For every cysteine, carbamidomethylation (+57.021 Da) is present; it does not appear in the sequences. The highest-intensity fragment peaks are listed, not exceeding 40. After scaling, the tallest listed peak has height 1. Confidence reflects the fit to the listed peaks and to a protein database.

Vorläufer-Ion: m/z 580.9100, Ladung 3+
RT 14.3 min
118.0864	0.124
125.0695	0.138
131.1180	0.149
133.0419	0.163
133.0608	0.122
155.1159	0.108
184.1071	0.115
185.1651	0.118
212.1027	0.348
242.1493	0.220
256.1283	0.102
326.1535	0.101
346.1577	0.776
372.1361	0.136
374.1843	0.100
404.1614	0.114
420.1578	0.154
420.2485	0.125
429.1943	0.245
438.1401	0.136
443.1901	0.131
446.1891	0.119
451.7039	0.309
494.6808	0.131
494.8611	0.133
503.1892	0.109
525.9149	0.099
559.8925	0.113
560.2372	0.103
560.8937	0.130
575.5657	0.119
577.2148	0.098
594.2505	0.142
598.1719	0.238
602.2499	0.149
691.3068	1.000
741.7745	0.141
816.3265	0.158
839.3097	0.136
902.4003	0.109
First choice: LQCYNCPNPTADCK
Certainty: favoured, 70%
Next best: -
Precursor neutral mass: 1739.708 Da
Ions assigned: 133.0419 is imm. C(cam) | 184.1071 is internal PN-CO | 212.1027 is internal PN | 242.1493 is b2 | 346.1577 is y6^2 | 374.1843 is a3 | 404.1614 is y3-H2O | 438.1401 is internal CYN | 443.1901 is y8-NH3^2 | 451.7039 is y8^2 | 594.2505 is y5 | 598.1719 is internal CYNC | 691.3068 is y6 | 741.7745 is y12-NH3^2 | 839.3097 is b6 | 902.4003 is y8

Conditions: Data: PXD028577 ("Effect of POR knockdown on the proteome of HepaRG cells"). The sample was obtained from Homo sapiens. Proteins were cut into peptides with trypsin. Data were collected on 6550 iFunnel Q-TOF LC/MS.